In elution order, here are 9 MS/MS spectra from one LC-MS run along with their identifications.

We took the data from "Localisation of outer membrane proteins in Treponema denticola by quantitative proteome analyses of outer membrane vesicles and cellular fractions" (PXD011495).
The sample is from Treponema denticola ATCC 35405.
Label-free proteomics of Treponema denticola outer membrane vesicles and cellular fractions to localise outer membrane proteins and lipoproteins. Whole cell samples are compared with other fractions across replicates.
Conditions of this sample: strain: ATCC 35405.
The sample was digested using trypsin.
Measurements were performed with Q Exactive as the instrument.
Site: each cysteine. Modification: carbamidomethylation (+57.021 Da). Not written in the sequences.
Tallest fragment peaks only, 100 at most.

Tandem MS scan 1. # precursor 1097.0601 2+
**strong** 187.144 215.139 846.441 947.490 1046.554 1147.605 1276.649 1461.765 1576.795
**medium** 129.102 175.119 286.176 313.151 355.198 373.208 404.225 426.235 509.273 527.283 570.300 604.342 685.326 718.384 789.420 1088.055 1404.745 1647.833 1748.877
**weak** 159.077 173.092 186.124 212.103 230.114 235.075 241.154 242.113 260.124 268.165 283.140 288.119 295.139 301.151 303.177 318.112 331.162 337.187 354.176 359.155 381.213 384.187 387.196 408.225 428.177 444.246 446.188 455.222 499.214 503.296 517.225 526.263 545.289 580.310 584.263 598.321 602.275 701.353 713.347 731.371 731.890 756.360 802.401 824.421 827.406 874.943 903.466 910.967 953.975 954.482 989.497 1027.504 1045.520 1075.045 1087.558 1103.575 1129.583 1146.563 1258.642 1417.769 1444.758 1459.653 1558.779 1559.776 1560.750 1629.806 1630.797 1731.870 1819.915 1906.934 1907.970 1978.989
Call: TLASATADGKETVTGANTVTQR picked at isotope +1 [99%]
Modified residues: none
Elemental formula: C89H154N28O36
Theoretical neutral mass: 2191.1081 Da
Measured neutral mass: 2192.106 Da (M+1 peak)
Order not shown by the fragments: T1-L2
Fragment matches:
| m/z | ion |
|---|---|
| 947.490 | y9 |
| 1276.649 | y12 |
| 1461.765 | y14 |
| 1147.605 | y11 |
| 215.139 | b2 |
| 187.144 | a2 |
| 846.441 | y8 |
| 1576.795 | y15 |
| 1046.554 | y10 |
| 355.198 | b4-H2O |
| 1647.833 | y16 |
| 175.119 | y1 |
| 286.176 | b3 |
| 404.225 | y3 |
| 1748.877 | y17 |
| 1088.055 | precursor-NH3++ |
| 718.384 | y6 |
| 1404.745 | y13 |
| 426.235 | b5-H2O |
| 789.420 | y7 |
| 373.208 | b4 |
| 604.342 | y5 |
| 527.283 | b6-H2O |
| 331.162 | int(ASAT) |
| 159.077 | int(AS) |
| 1258.642 | y12-H2O |
| 954.482 | y19++ M+1 |
| 186.124 | int(GK) |
| 242.113 | int(SAT-H2O) |
| 1045.520 | b11 |
| 1087.558 | precursor-H2O++ |
| 989.497 | y20++ |
| 268.165 | b3-H2O |
| 288.119 | int(TAD) |
| 503.296 | y4 |
| 874.943 | y17++ |
| 212.103 | int(TQ-H2O) |
| 598.321 | b7-H2O |
| 1819.915 | y18 |
| 260.124 | int(SAT) |
| 953.975 | y19++ |
| 1559.776 | y15-NH3 |
| 230.114 | int(TQ) |
| 1630.797 | y16-NH3 |
| 444.246 | b5 |
| 303.177 | y2 |
| 1027.504 | b11-H2O |
| 173.092 | int(AT) |
| 301.151 | int(DGK) |
| 701.353 | y6-NH3 |
| 387.196 | y3-NH3 |
| 1629.806 | y16-H2O |
| 1906.934 | y19 |
| 545.289 | b6 |
| 359.155 | int(ATAD) |
| 713.347 | b8-H2O |
| 824.421 | y16++ |
| 1558.779 | y15-H2O |
| 1146.563 | b12 |

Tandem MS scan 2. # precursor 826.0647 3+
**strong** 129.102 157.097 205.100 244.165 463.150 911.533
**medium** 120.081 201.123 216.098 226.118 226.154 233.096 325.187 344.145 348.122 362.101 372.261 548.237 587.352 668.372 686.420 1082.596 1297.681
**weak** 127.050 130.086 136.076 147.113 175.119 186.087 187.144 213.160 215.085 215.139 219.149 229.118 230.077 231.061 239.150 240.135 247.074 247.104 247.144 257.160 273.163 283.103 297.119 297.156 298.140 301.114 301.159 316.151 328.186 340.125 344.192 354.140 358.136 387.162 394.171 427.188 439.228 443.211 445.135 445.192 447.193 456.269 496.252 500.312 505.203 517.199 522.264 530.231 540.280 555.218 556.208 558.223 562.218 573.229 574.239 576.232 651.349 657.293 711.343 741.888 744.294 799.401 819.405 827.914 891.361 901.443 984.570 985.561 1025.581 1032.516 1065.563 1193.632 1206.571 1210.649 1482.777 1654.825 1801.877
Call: TMDDIVFGN(+0.98)GQSQGNPQVSQKPK [90%]
Modified residues: deamidation on N9
Elemental formula: C104H166N30O38S
Theoretical neutral mass: 2475.1700 Da
Measured neutral mass: 2475.172 Da
Order not shown by the fragments: T1-M2, G10-Q11, P16-Q17, S19-Q20
Fragment matches:
| m/z | ion |
|---|---|
| 205.100 | a2 |
| 911.533 | y8 |
| 244.165 | y2 |
| 463.150 | b4 |
| 129.102 | y1-H2O |
| 233.096 | b2 |
| 587.352 | y5 |
| 1082.596 | y10 |
| 668.372 | int(PQVSQK) |
| 344.145 | int(DDI) |
| 362.101 | int(MDD) |
| 226.118 | int(PQ) |
| 348.122 | b3 |
| 216.098 | int(QS) |
| 372.261 | y3 |
| 1297.681 | y12 |
| 325.187 | int(PQV) |
| 120.081 | immonium F |
| 686.420 | y6 |
| 548.237 | a5 |
| 201.123 | int(DI-CO) |
| 226.154 | y2-H2O |
| 901.443 | y17++ |
| 147.113 | y1 |
| 231.061 | int(DD) |
| 827.914 | y16++ |
| 576.232 | b5 |
| 741.888 | y14++ |
| 229.118 | int(DI) |
| 558.223 | b5-H2O |
| 540.280 | int(PQVSQ) |
| 445.135 | b4-H2O |
| 219.149 | int(VF-CO) |
| 186.087 | int(GQ) |
| 799.401 | y15++ |
| 443.211 | int(DDIV) |
| 358.136 | int(GN(+0.98)GQ) |
| 344.192 | int(SQK) |
| 301.114 | int(N(+0.98)GQ) |
| 1482.777 | y14 |
| 247.074 | int(MD) |
| 1193.632 | y11-NH3 |
| 387.162 | int(SQGN) |
| 1025.581 | y9 |
| 328.186 | int(DIV) |
| 819.405 | y16-NH3++ |
| 1210.649 | y11 |
| 456.269 | y8++ |
| 657.293 | b6-H2O |
| 1654.825 | y16 |
| 257.160 | int(QK) |
| 247.144 | int(VF) |
| 1065.563 | y10-NH3 |
| 1801.877 | y17 |
| 215.085 | b2-H2O |
| 230.077 | int(GN(+0.98)G) |
| 130.086 | y1-NH3 |
| 439.228 | int(NPQV) |
| 213.160 | int(IV) |

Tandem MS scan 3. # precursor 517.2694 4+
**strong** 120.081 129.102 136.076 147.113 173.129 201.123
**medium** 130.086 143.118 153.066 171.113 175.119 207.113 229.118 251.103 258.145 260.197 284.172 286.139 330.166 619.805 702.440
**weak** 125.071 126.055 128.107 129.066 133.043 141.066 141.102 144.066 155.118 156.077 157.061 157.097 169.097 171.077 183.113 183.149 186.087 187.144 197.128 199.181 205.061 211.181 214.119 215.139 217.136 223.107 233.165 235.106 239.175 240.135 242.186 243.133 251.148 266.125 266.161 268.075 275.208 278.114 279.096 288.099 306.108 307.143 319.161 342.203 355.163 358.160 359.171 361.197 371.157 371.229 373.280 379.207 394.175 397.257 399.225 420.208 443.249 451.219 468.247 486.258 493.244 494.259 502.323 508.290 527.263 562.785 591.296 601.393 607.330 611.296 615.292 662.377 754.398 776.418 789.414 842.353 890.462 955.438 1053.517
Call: SIGLDLEVGGAYNNHQLHK picked at isotope +1 [99%]
Modified residues: none
Elemental formula: C90H141N27O29
Theoretical neutral mass: 2064.0389 Da
Measured neutral mass: 2065.048 Da (M+1 peak)
Order not shown by the fragments: S1-I2, L6-V8, H15-Q16
Fragment matches:
| m/z | ion |
|---|---|
| 173.129 | a2 |
| 129.102 | y1-H2O |
| 136.076 | immonium Y |
| 147.113 | y1 |
| 201.123 | b2 |
| 130.086 | y1-NH3 |
| 286.139 | int(GLD) |
| 284.172 | y2 |
| 619.805 | y11++ |
| 258.145 | b3 |
| 266.161 | y2-H2O |
| 183.113 | b2-H2O |
| 468.247 | b5-H2O |
| 186.087 | int(GGA) |
| 611.296 | y11-NH3++ |
| 486.258 | b5 |
| 527.263 | y8++ |
| 399.225 | int(IGLD) |
| 890.462 | y7 |
| 240.135 | b3-H2O |
| 662.377 | y5 |
| 371.229 | b4 |
| 342.203 | int(LDL) |
| 776.418 | y6 |
| 358.160 | int(DLE) |
| 591.296 | y10++ |
| 397.257 | y3 |
| 214.119 | int(VGG) |
| 508.290 | y4-NH3 |
| 379.207 | int(HQL) |
| 562.785 | y9++ |
| 1053.517 | y8 |

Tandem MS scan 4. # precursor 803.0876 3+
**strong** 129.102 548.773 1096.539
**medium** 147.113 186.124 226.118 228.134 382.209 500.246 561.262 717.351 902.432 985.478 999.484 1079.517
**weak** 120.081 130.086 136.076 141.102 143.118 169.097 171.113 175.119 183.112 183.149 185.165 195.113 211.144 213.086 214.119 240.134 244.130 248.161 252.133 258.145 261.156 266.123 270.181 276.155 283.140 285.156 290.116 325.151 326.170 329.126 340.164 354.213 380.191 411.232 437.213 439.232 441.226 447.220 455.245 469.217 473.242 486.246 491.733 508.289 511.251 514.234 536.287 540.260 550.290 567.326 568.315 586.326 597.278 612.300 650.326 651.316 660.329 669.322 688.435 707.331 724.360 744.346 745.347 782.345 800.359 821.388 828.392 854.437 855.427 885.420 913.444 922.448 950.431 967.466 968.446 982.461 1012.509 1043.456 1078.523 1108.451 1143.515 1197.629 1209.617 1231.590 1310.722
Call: GKPQGVETGMLVLPPGQGVNGNEK picked at isotope +1 [99%]
Modified residues: none
Elemental formula: C103H172N30O34S
Theoretical neutral mass: 2405.2373 Da
Measured neutral mass: 2406.241 Da (M+1 peak)
Order not shown by the fragments: G1-K2, P3-Q4, G5-V6, E7-G9, L11-V12, G16-Q17, G21-N22
Fragment matches:
| m/z | ion |
|---|---|
| 1096.539 | y11 |
| 548.773 | y11++ |
| 129.102 | y1-H2O |
| 999.484 | y10 |
| 186.124 | b2 |
| 985.478 | b10 |
| 902.432 | y9 |
| 226.118 | b5-NH3++ |
| 500.246 | y10++ |
| 382.209 | int(PQGV) |
| 147.113 | y1 |
| 717.351 | y7 |
| 1079.517 | y11-NH3 |
| 561.262 | y5 |
| 283.140 | int(PQG) |
| 169.097 | b2-NH3 |
| 968.446 | b10-NH3 |
| 1197.629 | b12 |
| 511.251 | int(PQGVE) |
| 536.287 | int(PPGQGV) |
| 982.461 | y10-NH3 |
| 214.119 | int(VN) |
| 130.086 | y1-NH3 |
| 447.220 | y4 |
| 854.437 | b9 |
| 354.213 | int(KPQ) |
| 411.232 | b4 |
| 567.326 | b6 |
| 380.191 | int(PPGQ) |
| 258.145 | y2-H2O |
| 1209.617 | y12 |
| 285.156 | int(QGV) |
| 183.149 | int(LP-CO) |
| 540.260 | y11-NH3++ |
| 491.733 | y10-NH3++ |
| 828.392 | y8-NH3 |
| 290.116 | int(TGM) |
| 1078.523 | y11-H2O |
| 1310.722 | b13 |
| 439.232 | int(PGQGV) |
| 195.113 | int(PP) |
| 660.329 | y6 |
| 967.466 | b10-H2O |
| 340.164 | int(PGQG) |
| 612.300 | int(PQGVET) |
| 252.133 | int(PPG) |
| 276.155 | y2 |
| 437.213 | int(PPGQG) |
| 211.144 | int(LP) |

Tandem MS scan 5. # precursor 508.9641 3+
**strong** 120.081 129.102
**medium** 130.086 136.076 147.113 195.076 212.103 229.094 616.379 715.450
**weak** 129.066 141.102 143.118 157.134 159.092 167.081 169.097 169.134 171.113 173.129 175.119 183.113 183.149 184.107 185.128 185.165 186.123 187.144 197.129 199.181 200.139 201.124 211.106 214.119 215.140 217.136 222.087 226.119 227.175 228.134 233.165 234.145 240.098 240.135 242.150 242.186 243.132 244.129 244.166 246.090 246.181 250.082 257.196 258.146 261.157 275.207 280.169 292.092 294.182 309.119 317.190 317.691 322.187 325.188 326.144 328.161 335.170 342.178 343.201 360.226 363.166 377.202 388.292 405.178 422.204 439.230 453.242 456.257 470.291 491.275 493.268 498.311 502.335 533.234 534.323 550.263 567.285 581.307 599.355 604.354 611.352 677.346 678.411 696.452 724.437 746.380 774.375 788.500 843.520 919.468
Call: NPNIQQIVNNLKK picked at isotope +2 [99%]
Modified residues: none
Elemental formula: C66H115N21O20
Theoretical neutral mass: 1521.8627 Da
Measured neutral mass: 1523.870 Da (M+2 peak)
Order not shown by the fragments: N1-P2, Q6-I7
Fragment matches:
| m/z | ion |
|---|---|
| 129.102 | y1-H2O |
| 147.113 | y1 |
| 130.086 | y1-NH3 |
| 212.103 | b2 |
| 616.379 | y5 |
| 715.450 | y6 |
| 195.076 | b2-NH3 |
| 275.207 | y2 |
| 325.188 | int(PNI) |
| 328.161 | int(VNN) |
| 439.230 | b4 |
| 342.178 | int(NNL) |
| 599.355 | y5-NH3 |
| 502.335 | y4 |
| 309.119 | b3-NH3 |
| 567.285 | b5 |
| 453.242 | int(PNIQ) |
| 326.144 | b3 |
| 388.292 | y3 |
| 422.204 | b4-NH3 |
| 550.263 | b5-NH3 |
| 184.107 | a2 |
| 581.307 | int(PNIQQ) |
| 257.196 | y2-H2O |

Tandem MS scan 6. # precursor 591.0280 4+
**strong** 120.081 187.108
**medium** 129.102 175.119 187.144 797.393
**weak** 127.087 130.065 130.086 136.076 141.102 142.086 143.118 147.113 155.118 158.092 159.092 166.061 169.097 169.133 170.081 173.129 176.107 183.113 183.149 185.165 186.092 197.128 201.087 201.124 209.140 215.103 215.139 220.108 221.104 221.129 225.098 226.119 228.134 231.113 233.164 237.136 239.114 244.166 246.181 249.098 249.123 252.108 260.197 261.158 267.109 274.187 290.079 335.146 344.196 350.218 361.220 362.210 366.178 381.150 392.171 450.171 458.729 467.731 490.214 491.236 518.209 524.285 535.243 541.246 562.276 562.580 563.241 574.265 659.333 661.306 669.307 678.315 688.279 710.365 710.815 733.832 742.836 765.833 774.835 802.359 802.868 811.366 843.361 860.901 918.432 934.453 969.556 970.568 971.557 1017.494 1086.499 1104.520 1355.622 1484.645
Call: DVFTLVHEGGHSM(+15.99)HSWYSVR picked at isotope +1 [98%]
Modified residues: oxidation on M13
Elemental formula: C105H150N30O31S
Theoretical neutral mass: 2359.0804 Da
Measured neutral mass: 2360.083 Da (M+1 peak)
Order not shown by the fragments: D1-V2, F3-V6, E8-S12
Fragment matches:
| m/z | ion |
|---|---|
| 187.108 | a2 |
| 120.081 | immonium F |
| 187.144 | int(TL-CO) |
| 797.393 | y6 |
| 175.119 | y1 |
| 344.196 | y3-NH3 |
| 231.113 | int(FT-H2O) |
| 811.366 | y14-CH4SO++ |
| 215.139 | int(TL) |
| 136.076 | immonium Y |
| 215.103 | b2 |
| 710.365 | y5 |
| 934.453 | y7 |
| 249.123 | int(FT) |
| 524.285 | y4 |
| 221.129 | int(FT-CO) |
| 267.109 | int(HE) |
| 541.246 | y8++ |
| 237.136 | int(VH) |
| 1104.520 | y9-CH4SO |
| 742.836 | y13-CH4SO++ |
| 1017.494 | y8-CH4SO |
| 361.220 | y3 |
| 159.092 | immonium W |
| 1355.622 | y12-CH4SO |
| 562.580 | y14+++ |
| 843.361 | y14++ |
| 467.731 | y7++ |
| 239.114 | int(HE-CO) |
| 366.178 | int(VHE) |
| 774.835 | y13++ |
| 381.150 | int(HEGG) |
| 765.833 | y13-H2O++ |
| 249.098 | int(HE-H2O) |
| 158.092 | y1-NH3 |
| 350.218 | int(LVH) |
| 225.098 | int(HS) |
| 197.128 | int(TL-H2O) |
| 274.187 | y2 |
| 458.729 | y7-H2O++ |
| 362.210 | int(FTL) |
| 252.108 | int(GGH) |
| 209.140 | int(VH-CO) |

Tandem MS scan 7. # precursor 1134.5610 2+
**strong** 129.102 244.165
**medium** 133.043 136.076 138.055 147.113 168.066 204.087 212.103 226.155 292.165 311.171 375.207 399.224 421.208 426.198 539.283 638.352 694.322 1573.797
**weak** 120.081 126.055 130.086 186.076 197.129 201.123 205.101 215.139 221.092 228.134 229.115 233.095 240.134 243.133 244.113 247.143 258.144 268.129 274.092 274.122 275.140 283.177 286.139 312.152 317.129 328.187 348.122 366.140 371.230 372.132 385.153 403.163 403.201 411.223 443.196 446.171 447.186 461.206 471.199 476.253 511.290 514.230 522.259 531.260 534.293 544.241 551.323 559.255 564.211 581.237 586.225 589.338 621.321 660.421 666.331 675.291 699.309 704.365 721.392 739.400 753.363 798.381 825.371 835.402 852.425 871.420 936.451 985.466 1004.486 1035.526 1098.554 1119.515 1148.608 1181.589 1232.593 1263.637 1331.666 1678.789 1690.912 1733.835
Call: YKELCPNVDLVTMDITMPK picked at isotope +1 [99%]
Modified residues: only the fixed ones
Elemental formula: C99H163N23O31S3
Theoretical neutral mass: 2266.1047 Da
Measured neutral mass: 2267.107 Da (M+1 peak)
Order not shown by the fragments: Y1-K2, P6-V8
Fragment matches:
| m/z | ion |
|---|---|
| 244.165 | y2 |
| 129.102 | y1-H2O |
| 421.208 | b3 |
| 292.165 | b2 |
| 426.198 | int(PNVD) |
| 136.076 | immonium Y |
| 147.113 | y1 |
| 1573.797 | y14 |
| 226.155 | y2-H2O |
| 133.043 | immonium C(cam) |
| 311.171 | int(PNV) |
| 694.322 | b5 |
| 638.352 | int(PNVDLV) |
| 539.283 | int(PNVDL) |
| 375.207 | y3 |
| 534.293 | b4 |
| 589.338 | y5 |
| 476.253 | y4 |
| 348.122 | int(TMD) |
| 936.451 | y8 |
| 385.153 | int(ELC-H2O) |
| 403.163 | int(ELC) |
| 531.260 | int(KELC) |
| 1263.637 | y11 |
| 130.086 | y1-NH3 |
| 704.365 | y6 |
| 403.201 | b3-H2O |
| 1331.666 | b11 |
| 471.199 | int(CPNV) |
| 275.140 | b2-NH3 |
| 1148.608 | y10 |
| 328.187 | int(VDL) |
| 372.132 | int(CPN) |
| 1119.515 | b9 |
| 1035.526 | y9 |
| 371.230 | int(KEL) |
| 1232.593 | b10 |
| 835.402 | y7 |
| 461.206 | int(TMDI) |
| 666.331 | b11++ |
| 1004.486 | b8 |
| 1733.835 | y15 |
| 1678.789 | b14 |

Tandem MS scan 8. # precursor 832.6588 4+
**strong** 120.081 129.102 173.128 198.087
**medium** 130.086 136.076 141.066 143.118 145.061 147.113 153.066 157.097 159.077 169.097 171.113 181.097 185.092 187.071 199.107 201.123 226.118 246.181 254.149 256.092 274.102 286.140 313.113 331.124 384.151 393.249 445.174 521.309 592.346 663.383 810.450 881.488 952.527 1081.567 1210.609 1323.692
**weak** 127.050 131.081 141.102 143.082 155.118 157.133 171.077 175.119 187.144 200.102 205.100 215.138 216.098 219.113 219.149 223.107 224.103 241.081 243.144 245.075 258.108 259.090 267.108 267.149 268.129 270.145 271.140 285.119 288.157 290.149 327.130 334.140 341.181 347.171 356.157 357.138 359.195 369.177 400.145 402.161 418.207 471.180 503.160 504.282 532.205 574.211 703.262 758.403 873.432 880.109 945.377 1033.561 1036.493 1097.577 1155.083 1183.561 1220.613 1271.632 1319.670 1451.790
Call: GSADASLSPTMDEEEINKKIEEAAFAAQFVK picked at isotope +1 [99%]
Modified residues: none
Elemental formula: C144H228N36O52S
Theoretical neutral mass: 3325.6024 Da
Measured neutral mass: 3326.606 Da (M+1 peak)
Order not shown by the fragments: G1-S2, S6-S8, P9-T10, E13-K18
Fragment matches:
| m/z | ion |
|---|---|
| 120.081 | immonium F |
| 129.102 | y1-H2O |
| 198.087 | b3-H2O |
| 274.102 | int(SAD) |
| 145.061 | b2 |
| 147.113 | y1 |
| 256.092 | int(SAD-H2O) |
| 331.124 | b4 |
| 313.113 | b4-H2O |
| 445.174 | int(PTMD) |
| 393.249 | y3 |
| 1210.609 | y11 |
| 810.450 | y7 |
| 663.383 | y6 |
| 592.346 | y5 |
| 881.488 | y8 |
| 130.086 | y1-NH3 |
| 1323.692 | y12 |
| 246.181 | y2 |
| 952.527 | y9 |
| 286.140 | int(SPT) |
| 1081.567 | y10 |
| 384.151 | b5-H2O |
| 521.309 | y4 |
| 268.129 | int(SPT-H2O) |
| 216.098 | b3 |
| 402.161 | b5 |
| 258.108 | int(ADA) |
| 288.157 | int(SLS) |
| 1155.083 | y20++ |
| 1451.790 | y13 |
| 127.050 | b2-H2O |
| 503.160 | int(DEEE) |
| 471.180 | b6-H2O |
| 418.207 | int(FAAQ) |
| 1220.613 | y21++ |
| 504.282 | y4-NH3 |
| 880.109 | y23+++ |
| 271.140 | int(AAQ) |
| 290.149 | int(AAF) |
| 347.171 | int(AQF) |
| 703.262 | int(PTMDEE) |
| 270.145 | int(SLS-H2O) |
| 359.195 | int(ASLS) |
| 1097.577 | y19++ |

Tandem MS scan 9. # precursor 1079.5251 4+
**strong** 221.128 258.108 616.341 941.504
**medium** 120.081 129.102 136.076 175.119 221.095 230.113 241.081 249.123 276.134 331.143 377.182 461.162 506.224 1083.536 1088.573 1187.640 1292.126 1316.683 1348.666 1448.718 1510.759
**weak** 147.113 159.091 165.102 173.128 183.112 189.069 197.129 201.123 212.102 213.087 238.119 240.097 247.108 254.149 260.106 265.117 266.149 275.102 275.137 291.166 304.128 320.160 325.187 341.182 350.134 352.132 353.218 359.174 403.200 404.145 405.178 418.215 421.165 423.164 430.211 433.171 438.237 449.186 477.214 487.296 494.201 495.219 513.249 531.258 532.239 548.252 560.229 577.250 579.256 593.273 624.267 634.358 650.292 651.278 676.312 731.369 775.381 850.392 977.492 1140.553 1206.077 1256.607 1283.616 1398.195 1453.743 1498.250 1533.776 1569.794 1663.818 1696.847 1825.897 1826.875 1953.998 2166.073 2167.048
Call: TFQEYGVYGMAAVTVIATMNPDKEWGHEVFPLDEQAIR picked at isotope +2 [99%]
Modified residues: none
Elemental formula: C195H290N48O59S2
Theoretical neutral mass: 4312.0609 Da
Measured neutral mass: 4314.071 Da (M+2 peak)
Order not shown by the fragments: T1-F2, Y5-A11, P21-D22, P31-L32, Q35-I37
Fragment matches:
| m/z | ion |
|---|---|
| 221.128 | a2 |
| 941.504 | y8 |
| 616.341 | y5 |
| 258.108 | int(QE) |
| 136.076 | immonium Y |
| 1088.573 | y9 |
| 377.182 | b3 |
| 120.081 | immonium F |
| 249.123 | b2 |
| 1187.640 | y10 |
| 175.119 | y1 |
| 1448.718 | y25++ |
| 506.224 | b4 |
| 276.134 | int(FQ) |
| 1510.759 | y13 |
| 1348.666 | y23++ |
| 1083.536 | y18++ |
| 1292.126 | y22++ |
| 1316.683 | y11 |
| 230.113 | int(QE-CO) |
| 331.143 | int(GMAA) |
| 1696.847 | y14 |
| 487.296 | y4 |
| 260.106 | int(GMA) |
| 320.160 | int(YGV) |
| 731.369 | y6 |
| 341.182 | int(PDK) |
| 201.123 | int(VT) |
| 240.097 | int(QE-H2O) |
| 1256.607 | y21++ |
| 977.492 | y16++ |
| 1453.743 | y12 |
| 513.249 | int(HEVF) |
| 405.178 | int(FQE) |
| 352.132 | int(YGM) |
| 2166.073 | y18 |
| 1398.195 | y24++ |
| 213.087 | int(PD) |
| 350.134 | int(EYG) |
| 651.278 | b5-H2O |
| 1498.250 | y26++ |
| 1140.553 | y19++ |
| 159.091 | immonium W |
| 1206.077 | y20++ |
| 173.128 | int(VT-CO) |
| 359.174 | b3-H2O |
| 1825.897 | y15 |
| 1283.616 | y22-NH3++ |
| 1953.998 | y16 |
| 189.069 | int(GM) |
| 1533.776 | y27++ |
| 183.112 | int(VT-H2O) |
| 212.102 | int(NP) |